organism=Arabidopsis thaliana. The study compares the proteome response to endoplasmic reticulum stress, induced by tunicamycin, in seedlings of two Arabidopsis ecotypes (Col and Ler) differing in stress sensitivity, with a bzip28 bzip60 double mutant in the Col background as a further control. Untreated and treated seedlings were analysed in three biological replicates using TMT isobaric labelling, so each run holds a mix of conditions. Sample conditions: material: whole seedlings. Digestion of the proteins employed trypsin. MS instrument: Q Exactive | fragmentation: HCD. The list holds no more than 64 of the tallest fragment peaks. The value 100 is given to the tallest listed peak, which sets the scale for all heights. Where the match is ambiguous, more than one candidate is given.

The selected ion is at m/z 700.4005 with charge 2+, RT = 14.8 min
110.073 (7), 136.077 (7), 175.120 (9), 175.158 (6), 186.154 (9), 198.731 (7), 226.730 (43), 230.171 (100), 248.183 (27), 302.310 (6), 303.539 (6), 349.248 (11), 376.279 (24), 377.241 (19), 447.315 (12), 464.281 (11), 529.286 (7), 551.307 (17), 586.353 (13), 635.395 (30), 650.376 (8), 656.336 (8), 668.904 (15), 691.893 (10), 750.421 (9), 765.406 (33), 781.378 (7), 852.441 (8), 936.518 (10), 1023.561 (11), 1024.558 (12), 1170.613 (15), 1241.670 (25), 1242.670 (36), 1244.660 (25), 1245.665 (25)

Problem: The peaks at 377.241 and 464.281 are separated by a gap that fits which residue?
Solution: Gap of 87.040 observed, consistent with residue mass 87.032 for serine (S).

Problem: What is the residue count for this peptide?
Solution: Peptide length = 9 residues.

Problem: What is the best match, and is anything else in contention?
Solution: (+229.16)-FSSVDSTAK(+229.16)
Estimated confidence: almost certain
Runners-up: none

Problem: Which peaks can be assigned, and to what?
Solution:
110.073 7 none
136.077 7 none
175.120 9 none
175.158 6 none
186.154 9 none
198.731 7 none
226.730 43 none
230.171 100 whole tag
248.183 27 none
302.310 6 none
303.539 6 none
349.248 11 a1
376.279 24 y1
377.241 19 b1
447.315 12 y2
464.281 11 b2
529.286 7 none
551.307 17 b3
586.353 13 none
635.395 30 y4
650.376 8 b4
656.336 8 none
668.904 15 none
691.893 10 precursor-NH3++
750.421 9 y5
765.406 33 b5
781.378 7 none
852.441 8 b6
936.518 10 y7
1023.561 11 y8
1024.558 12 y8 iso1
1170.613 15 none
1241.670 25 none
1242.670 36 none
1244.660 25 none
1245.665 25 none